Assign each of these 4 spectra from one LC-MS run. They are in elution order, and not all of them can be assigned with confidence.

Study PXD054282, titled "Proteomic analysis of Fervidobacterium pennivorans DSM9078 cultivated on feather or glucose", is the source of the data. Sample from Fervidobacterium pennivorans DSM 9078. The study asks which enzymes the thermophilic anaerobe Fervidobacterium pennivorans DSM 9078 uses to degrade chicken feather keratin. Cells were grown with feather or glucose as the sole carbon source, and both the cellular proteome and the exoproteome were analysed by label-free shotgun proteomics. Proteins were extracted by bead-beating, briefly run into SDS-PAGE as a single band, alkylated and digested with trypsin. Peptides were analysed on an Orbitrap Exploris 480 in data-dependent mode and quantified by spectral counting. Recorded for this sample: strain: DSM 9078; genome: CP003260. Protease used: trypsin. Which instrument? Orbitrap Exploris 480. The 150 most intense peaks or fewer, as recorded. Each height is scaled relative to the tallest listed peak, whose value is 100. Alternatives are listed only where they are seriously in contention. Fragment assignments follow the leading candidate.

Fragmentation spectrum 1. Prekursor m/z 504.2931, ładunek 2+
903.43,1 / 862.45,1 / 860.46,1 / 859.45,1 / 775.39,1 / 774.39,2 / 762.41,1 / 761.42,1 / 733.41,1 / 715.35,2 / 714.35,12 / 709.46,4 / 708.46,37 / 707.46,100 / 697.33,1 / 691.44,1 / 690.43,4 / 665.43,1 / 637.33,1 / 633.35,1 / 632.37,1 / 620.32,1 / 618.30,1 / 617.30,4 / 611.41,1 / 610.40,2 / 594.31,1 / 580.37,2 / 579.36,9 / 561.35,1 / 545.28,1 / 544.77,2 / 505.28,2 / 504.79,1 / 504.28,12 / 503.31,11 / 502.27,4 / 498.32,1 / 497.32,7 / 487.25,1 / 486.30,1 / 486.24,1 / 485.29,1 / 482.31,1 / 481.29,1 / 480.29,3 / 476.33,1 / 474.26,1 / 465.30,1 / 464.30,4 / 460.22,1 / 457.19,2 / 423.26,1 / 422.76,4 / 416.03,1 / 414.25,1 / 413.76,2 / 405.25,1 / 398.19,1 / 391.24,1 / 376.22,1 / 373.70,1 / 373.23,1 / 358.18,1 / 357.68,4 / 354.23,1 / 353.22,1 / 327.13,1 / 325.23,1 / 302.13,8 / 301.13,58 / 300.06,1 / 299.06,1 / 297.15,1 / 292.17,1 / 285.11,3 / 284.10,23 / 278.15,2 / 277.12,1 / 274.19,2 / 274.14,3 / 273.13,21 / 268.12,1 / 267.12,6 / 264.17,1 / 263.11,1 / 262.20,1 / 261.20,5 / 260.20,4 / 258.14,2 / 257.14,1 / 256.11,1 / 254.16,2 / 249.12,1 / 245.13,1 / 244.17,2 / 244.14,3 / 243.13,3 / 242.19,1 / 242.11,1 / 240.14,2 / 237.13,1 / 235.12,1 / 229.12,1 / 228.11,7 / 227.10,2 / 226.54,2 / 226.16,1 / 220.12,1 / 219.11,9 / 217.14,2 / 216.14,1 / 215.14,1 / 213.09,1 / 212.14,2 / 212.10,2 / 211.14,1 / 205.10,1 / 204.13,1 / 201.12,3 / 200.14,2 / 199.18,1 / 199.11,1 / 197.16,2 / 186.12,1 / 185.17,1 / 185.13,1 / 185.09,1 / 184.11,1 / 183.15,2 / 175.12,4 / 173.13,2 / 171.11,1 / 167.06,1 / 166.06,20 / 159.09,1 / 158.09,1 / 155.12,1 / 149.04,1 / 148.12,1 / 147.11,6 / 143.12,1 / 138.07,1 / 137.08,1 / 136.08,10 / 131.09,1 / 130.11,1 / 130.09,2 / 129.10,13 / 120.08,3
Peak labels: 147.11: y(1) | 244.17: y(2) | 497.32: y(4) | 610.40: y(5) | 707.46: y(6) | 354.23: y(6)²⁺ | 422.76: y(7)²⁺ | 301.13: b(2) | 129.10: y(1)-H2O | 130.09: y(1)-NH3 | 226.16: y(2)-H2O | 480.29: y(4)-NH3 | 690.43: y(6)-NH3 | 414.25: y(7)-NH3²⁺ | 273.13: a(2) | 183.15: internal-PL-CO | 211.14: internal-PL | 235.12: internal-HP | 254.16: internal-PR | 464.30: internal-PLPR | 561.35: internal-PLPRP | 136.08: imm(Y) | 130.11: y(1)-H2O+i | 131.09: y(1)-NH3+i | 137.08: imm(Y)+i | 148.12: y(1)+i | 274.14: a(2)+i | 302.13: b(2)+i | 423.26: y(7)²⁺+i | 465.30: internal-PLPR+i | 481.29: y(4)-NH3+i | 498.32: y(4)+i | 611.41: y(5)+i | 708.46: y(6)+i | 709.46: y(6)+2i
Peptide call: YHPLPRPK
Assignment confidence: 0.99
Modified residues: none; Error: +0.4 ppm; Cleavages seen: 6 of 7; Taxon: Fervidobacterium pennivorans; Peptide ends: one end was not made by the enzyme

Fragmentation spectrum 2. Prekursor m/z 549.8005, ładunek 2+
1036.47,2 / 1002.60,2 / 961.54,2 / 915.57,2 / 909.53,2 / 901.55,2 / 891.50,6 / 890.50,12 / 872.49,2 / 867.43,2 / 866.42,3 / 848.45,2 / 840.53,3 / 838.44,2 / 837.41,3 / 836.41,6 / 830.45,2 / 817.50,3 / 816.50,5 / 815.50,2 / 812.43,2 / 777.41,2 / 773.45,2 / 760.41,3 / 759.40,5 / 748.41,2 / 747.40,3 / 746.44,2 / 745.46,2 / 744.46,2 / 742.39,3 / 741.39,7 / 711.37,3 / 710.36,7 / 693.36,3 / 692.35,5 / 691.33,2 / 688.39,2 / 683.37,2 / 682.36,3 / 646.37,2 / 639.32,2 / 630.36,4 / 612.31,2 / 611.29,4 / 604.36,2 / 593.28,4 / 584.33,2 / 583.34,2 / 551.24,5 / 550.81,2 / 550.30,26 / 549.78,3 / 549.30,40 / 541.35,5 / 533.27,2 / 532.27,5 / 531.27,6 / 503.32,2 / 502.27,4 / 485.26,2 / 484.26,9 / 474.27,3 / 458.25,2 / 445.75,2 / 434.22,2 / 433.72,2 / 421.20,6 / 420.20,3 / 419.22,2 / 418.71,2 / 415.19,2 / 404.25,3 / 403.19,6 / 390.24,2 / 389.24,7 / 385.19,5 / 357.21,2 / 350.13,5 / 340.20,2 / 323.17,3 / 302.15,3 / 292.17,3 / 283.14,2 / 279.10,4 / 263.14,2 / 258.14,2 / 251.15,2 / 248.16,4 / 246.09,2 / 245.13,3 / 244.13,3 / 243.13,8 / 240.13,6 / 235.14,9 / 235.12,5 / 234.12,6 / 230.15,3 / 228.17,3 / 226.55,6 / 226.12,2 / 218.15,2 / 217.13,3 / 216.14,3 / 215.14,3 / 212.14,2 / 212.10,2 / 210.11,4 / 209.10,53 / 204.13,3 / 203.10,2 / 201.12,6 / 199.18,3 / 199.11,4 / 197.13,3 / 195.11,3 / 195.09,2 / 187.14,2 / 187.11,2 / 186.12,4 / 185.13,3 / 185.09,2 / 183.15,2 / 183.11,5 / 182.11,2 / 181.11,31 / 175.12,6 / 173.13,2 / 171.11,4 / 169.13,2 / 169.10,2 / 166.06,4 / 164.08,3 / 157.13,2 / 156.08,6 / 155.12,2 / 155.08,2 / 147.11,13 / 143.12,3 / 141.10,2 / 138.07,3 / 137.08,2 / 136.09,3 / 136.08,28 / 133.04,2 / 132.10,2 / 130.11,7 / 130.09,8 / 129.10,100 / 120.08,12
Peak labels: 132.10: y(1) | 389.24: y(3) | 646.37: y(6) | 890.50: y(8) | 445.75: y(8)²⁺ | 961.54: y(9) | 209.10: b(2) | 611.29: b(6) | 710.36: b(7) | 484.26: b(9)²⁺ | 243.13: y(2)-H2O | 872.49: y(8)-H2O | 593.28: b(6)-H2O | 692.35: b(7)-H2O | 181.11: a(2) | 682.36: a(7) | 240.13: internal-GTV-H2O | 258.14: internal-GTV | 302.15: internal-PFG | 357.21: internal-VKE | 502.27: internal-PFGTV | 630.36: internal-PFGTVK | 120.08: imm(F) | 182.11: a(2)+i | 210.11: b(2)+i | 390.24: y(3)+i | 683.37: a(7)+i | 693.36: b(7)-H2O+i | 711.37: b(7)+i | 891.50: y(8)+i
Peptide call: HAPFGTVKEL
Assignment confidence: 0.99
Modified residues: none; Error: -0.5 ppm; Cleavages seen: 6 of 9; Taxon: Fervidobacterium pennivorans; Peptide ends: one end was not made by the enzyme

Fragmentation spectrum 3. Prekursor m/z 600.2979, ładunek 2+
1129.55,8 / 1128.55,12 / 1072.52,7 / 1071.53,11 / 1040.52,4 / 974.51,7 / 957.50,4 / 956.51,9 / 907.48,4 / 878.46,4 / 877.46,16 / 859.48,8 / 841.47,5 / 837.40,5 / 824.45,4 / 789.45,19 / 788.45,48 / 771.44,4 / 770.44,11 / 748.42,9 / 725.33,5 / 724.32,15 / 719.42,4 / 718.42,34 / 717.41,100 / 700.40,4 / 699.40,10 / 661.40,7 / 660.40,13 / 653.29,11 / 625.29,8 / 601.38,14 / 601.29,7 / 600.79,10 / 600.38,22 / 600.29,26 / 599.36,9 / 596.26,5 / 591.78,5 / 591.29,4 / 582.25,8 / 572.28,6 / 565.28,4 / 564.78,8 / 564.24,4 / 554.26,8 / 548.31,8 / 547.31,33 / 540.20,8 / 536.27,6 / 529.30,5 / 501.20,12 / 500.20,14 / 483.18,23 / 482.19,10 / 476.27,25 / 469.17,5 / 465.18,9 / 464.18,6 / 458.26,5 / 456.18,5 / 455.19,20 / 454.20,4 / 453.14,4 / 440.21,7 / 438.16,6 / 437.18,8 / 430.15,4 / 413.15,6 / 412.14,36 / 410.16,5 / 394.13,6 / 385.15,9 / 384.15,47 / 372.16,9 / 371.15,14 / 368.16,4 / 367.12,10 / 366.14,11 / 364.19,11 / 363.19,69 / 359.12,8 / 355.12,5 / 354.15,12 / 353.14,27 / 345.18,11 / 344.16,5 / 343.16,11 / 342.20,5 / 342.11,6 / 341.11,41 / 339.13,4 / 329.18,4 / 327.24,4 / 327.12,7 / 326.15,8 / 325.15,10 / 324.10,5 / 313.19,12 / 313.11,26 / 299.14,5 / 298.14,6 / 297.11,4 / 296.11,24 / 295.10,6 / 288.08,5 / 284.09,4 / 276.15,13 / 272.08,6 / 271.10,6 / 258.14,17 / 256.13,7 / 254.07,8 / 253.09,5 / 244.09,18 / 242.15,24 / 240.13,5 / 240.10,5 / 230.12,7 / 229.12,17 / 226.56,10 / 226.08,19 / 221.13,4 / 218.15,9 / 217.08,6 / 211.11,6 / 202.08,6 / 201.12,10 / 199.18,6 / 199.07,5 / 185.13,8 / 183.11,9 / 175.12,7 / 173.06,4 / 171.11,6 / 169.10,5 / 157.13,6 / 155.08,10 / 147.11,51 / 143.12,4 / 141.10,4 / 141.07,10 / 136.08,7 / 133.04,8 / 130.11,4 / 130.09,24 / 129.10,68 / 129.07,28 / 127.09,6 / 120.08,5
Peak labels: 147.11: y(1) | 276.15: y(2) | 363.19: y(3) | 476.27: y(4) | 547.31: y(5) | 660.40: y(6) | 717.41: y(7) | 788.45: y(8) | 859.48: y(9) | 956.51: y(10) | 1071.53: y(11) | 536.27: y(11)²⁺ | 1128.55: y(12) | 564.78: y(12)²⁺ | 129.07: b(2) | 244.09: b(3) | 341.11: b(4) | 412.14: b(5) | 483.18: b(6) | 540.20: b(7) | 653.29: b(8) | 724.32: b(9) | 837.40: b(10) | 129.10: y(1)-H2O | 130.09: y(1)-NH3 | 258.14: y(2)-H2O | 345.18: y(3)-H2O | 458.26: y(4)-H2O | 529.30: y(5)-H2O | 699.40: y(7)-H2O | 770.44: y(8)-H2O | 841.47: y(9)-H2O | 226.08: b(3)-H2O | 394.13: b(5)-H2O | 465.18: b(6)-H2O | 313.11: a(4) | 384.15: a(5) | 455.19: a(6) | 625.29: a(8) | 591.29: parent-H2O²⁺ | 591.78: parent-NH3²⁺ | 600.29: parent²⁺ | 143.12: internal-GL-CO | 157.13: internal-LA-CO | 171.11: internal-GL | 173.06: internal-GD | 183.11: internal-IS-H2O | 185.13: internal-LA | 199.07: internal-SE-H2O | 201.12: internal-IS | 217.08: internal-SE | 240.10: internal-D(-h2o)AA | 242.15: internal-AGL | 284.09: internal-DD(-h2o)A | 313.19: internal-AAGL | 130.11: y(1)-H2O+i | 342.11: b(4)+i | 364.19: y(3)+i | 413.15: b(5)+i | 548.31: y(5)+i | 565.28: y(12)²⁺+i | 600.79: parent²⁺+i | 661.40: y(6)+i | 700.40: y(7)-H2O+i | 718.42: y(7)+i | 719.42: y(7)+2i | 725.33: b(9)+i | 771.44: y(8)-H2O+i | 789.45: y(8)+i | 957.50: y(10)+i | 1072.52: y(11)+i | 1129.55: y(12)+i
Peptide call: AGDD(-h2o)AAGLAISEK
Assignment confidence: 0.50
Also possible: AGD(-h2o)DAAGLAISEK (0.40)
Taxon: Fervidobacterium pennivorans

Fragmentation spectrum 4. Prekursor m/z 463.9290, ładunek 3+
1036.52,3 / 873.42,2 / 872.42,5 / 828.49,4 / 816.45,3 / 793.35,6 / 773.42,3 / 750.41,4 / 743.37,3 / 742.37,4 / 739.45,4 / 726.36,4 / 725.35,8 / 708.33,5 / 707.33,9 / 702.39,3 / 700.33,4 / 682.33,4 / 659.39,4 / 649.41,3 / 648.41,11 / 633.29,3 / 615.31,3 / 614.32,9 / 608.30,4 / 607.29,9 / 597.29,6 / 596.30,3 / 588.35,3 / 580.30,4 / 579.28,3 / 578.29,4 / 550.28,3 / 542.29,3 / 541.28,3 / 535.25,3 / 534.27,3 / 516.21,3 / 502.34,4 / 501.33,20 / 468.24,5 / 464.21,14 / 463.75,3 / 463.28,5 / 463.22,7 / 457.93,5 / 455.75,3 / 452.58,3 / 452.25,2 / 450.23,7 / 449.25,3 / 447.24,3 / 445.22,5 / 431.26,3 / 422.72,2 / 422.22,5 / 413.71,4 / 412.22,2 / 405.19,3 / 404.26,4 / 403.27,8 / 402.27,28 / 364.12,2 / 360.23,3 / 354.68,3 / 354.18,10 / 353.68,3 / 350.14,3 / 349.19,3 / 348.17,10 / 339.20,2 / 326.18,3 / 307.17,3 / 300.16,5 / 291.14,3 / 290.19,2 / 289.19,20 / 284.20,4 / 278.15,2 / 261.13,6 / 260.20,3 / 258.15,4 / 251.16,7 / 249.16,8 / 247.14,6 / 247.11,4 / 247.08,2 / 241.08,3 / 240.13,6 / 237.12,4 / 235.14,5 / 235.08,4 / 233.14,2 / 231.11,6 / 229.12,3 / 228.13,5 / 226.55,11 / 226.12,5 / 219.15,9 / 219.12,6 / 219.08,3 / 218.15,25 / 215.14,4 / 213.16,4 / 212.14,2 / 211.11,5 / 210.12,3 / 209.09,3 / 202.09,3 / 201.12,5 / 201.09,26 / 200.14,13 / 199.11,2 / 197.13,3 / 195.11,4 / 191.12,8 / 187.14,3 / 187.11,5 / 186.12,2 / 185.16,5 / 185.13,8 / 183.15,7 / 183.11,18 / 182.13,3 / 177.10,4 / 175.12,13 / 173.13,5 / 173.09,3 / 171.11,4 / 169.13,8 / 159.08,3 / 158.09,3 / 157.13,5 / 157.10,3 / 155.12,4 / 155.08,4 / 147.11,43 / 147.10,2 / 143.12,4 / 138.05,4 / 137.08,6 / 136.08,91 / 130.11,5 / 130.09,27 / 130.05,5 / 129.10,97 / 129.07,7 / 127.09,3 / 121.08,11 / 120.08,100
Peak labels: 147.11: y(1) | 218.15: y(2) | 289.19: y(3) | 402.27: y(4) | 501.33: y(5) | 648.41: y(6) | 228.13: b(2) | 614.32: b(5) | 742.37: b(6) | 445.22: b(7)²⁺ | 129.10: y(1)-H2O | 130.09: y(1)-NH3 | 201.12: y(2)-NH3 | 210.12: b(2)-H2O | 211.11: b(2)-NH3 | 339.20: b(3)-NH3 | 468.24: b(4)-NH3 | 596.30: b(5)-H2O | 597.29: b(5)-NH3 | 725.35: b(6)-NH3 | 872.42: b(7)-NH3 | 542.29: b(9)-H2O²⁺ | 200.14: a(2) | 457.93: parent-H2O³⁺ | 284.20: internal-VLA | 360.23: internal-FVL | 120.08: imm(F) | 121.08: imm(F)+i | 130.11: y(1)-H2O+i | 290.19: y(3)+i | 403.27: y(4)+i | 502.34: y(5)+i | 615.31: b(5)+i | 649.41: y(6)+i | 743.37: b(6)+i | 873.42: b(7)-NH3+i
Peptide call: QVKEEQFVLAAK
Assignment confidence: 0.99
Modified residues: none; Error: -0.9 ppm; Cleavages seen: 8 of 11; Taxon: Fervidobacterium pennivorans; Peptide ends: one end was not made by the enzyme